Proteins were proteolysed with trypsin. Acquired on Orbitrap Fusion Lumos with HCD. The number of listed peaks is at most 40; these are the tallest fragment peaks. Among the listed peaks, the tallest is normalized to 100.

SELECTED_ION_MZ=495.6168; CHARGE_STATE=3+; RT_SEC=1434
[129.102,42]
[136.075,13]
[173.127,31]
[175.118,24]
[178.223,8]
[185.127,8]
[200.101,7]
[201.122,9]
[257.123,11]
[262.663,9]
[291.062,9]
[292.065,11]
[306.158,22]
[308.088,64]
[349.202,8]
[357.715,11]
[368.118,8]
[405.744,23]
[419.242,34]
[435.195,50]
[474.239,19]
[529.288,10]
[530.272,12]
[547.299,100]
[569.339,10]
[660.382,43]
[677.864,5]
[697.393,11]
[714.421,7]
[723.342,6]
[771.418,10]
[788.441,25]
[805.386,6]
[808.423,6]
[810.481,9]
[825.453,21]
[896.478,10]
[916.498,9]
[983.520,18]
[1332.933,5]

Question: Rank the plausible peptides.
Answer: IKAQGAQQIQLMR
Conf.: confident

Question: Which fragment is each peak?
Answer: 547.299 [y4], 660.382 [y5], 419.242 [y3], 788.441 [y6], 175.118 [y1], 306.158 [y2], 825.453 [b8], 530.272 [y4-NH3], 697.393 [b7], 257.123 [int. QQ], 569.339 [b6], 529.288 [y4-H2O], 771.418 [y6-NH3], 916.498 [y7], 349.202 [b7++], 200.101 [int. AQ], 808.423 [b8-NH3], 677.864 [y12-NH3++]